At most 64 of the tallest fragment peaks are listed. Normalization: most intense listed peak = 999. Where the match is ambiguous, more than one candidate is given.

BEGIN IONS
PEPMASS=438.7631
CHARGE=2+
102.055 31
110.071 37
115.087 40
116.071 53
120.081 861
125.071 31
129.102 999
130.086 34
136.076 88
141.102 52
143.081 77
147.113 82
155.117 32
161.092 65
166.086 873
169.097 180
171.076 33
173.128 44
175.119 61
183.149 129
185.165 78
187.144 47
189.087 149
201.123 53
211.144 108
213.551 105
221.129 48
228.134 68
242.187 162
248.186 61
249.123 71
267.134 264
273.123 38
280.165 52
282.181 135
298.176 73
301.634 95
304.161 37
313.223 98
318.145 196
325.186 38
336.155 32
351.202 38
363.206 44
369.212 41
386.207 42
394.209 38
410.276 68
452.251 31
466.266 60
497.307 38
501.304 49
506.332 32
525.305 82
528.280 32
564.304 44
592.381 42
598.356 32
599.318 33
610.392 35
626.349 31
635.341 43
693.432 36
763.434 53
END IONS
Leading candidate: LKAPISTF
ID confidence: about even
Not ruled out: LKAPLSTF (about even)
Mass alone cannot separate the I and L versions.
Observed mass: 875.512 Da
Assignments under the best match: y1 = 166.086; F immonium = 120.081; y2 = 267.134; int(AP) = 169.097; b2 = 242.187; int(ST) = 189.087; int(API) = 282.181; int(PI-CO) = 183.149; int(PI) = 211.144; b3 = 313.223; int(PIS) = 298.176; y2-H2O = 249.123; b4 = 410.276; int(ST-CO) = 161.092; int(IS) = 201.123; y7 = 763.434; int(PIS-H2O) = 280.165; int(AP-CO) = 141.102; int(IS-CO) = 173.128; y5 = 564.304; y6 = 635.341; b6-H2O = 592.381; int(APIS) = 369.212; b7-H2O = 693.432; b6 = 610.392; int(ST-H2O) = 171.076; y3-H2O = 336.155; b5-NH3 = 506.332

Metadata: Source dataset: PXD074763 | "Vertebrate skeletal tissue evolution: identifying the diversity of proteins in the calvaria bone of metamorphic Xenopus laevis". Material from Xenopus laevis was analysed. Sample conditions: material: calvaria bone (frontoparietal); time: stage NF60 (metamorphic tadpole). Digestion: trypsin. Instrument for these spectra: Q Exactive HF-X. Charge deconvolution was applied to those fragments whose charge was readable.